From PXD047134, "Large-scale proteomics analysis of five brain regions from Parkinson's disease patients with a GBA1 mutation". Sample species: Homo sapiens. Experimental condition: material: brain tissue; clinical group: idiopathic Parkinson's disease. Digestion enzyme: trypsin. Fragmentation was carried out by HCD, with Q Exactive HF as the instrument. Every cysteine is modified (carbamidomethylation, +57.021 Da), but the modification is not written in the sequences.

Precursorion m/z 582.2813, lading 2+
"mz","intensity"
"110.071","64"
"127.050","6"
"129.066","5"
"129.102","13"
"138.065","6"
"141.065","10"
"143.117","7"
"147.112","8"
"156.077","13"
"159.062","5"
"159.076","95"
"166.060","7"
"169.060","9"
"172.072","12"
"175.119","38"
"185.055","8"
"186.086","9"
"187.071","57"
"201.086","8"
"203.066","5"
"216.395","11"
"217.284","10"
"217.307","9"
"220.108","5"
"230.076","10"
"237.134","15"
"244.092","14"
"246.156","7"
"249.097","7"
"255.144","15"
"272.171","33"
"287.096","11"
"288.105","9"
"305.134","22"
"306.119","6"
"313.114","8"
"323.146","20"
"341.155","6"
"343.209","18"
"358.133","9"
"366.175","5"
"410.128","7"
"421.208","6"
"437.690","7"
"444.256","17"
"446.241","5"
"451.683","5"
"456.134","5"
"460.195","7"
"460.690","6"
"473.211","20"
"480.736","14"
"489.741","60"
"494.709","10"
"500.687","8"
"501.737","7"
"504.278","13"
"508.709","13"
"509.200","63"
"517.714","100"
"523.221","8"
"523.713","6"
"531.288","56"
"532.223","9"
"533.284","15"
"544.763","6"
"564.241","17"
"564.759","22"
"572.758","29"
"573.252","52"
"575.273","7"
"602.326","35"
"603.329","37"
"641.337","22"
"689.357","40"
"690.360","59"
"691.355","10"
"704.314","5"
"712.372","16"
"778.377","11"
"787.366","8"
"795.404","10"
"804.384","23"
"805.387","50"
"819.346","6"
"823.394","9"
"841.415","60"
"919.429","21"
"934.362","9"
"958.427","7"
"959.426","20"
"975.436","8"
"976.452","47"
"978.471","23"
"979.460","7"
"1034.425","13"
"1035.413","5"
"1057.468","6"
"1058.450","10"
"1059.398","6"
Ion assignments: 110.071 [imm H], 169.060 [b(2)-NH3], 175.119 [y(1)], 186.086 [b(2)], 305.134 [b(3)-H2O], 306.119 [b(3)-NH3], 323.146 [b(3)], 421.208 [y(7) 2+], 480.736 [y(8)-H2O 2+], 489.741 [y(8) 2+], 504.278 [y(4)], 523.221 [b(5)], 544.763 [y(9)-H2O 2+], 641.337 [y(5)], 712.372 [y(6)], 823.394 [y(7)-H2O], 841.415 [y(7)], 978.471 [y(8)]
Proposed sequence: GQHQ[Deamidated]AHSLER
Conf.: 0.99
Formula: C47H74N18O17
Share of listed intensity explained: 22%
Backbone bonds with an ion: 6 of 9
Protein's organism: Homo sapiens
Precursor neutral mass: 1162.548 Da